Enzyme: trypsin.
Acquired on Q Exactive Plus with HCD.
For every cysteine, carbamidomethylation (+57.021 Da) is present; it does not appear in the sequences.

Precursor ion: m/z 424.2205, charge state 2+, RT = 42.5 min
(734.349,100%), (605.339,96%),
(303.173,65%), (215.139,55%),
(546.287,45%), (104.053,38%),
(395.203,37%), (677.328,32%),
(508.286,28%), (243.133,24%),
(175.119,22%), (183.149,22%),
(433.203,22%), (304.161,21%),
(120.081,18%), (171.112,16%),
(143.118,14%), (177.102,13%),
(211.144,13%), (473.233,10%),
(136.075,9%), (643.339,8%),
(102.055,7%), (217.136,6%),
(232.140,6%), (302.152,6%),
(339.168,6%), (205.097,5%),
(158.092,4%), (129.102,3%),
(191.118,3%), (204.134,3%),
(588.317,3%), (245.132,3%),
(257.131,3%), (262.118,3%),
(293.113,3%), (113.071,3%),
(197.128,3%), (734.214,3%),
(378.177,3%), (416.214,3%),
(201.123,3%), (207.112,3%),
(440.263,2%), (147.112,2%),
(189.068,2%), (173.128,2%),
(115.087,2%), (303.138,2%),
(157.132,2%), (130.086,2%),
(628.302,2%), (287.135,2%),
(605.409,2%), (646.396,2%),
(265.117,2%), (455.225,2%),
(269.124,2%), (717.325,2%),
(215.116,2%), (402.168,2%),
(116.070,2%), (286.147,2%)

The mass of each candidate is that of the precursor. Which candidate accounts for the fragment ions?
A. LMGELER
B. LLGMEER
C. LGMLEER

LGMLEER, option C.

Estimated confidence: confident
Assigned peaks: {"y1": 175.12, "y2": 304.16, "y3": 433.20, "y4": 546.29, "y5": 677.33, "y5(2+)": 339.17, "y6": 734.35, "b2": 171.11, "b3": 302.15, "y1-NH3": 158.09, "y2-H2O": 286.15, "y2-NH3": 287.14, "y6-NH3": 717.33, "a2": 143.12, "imm(E)": 102.06, "imm(M)": 104.05}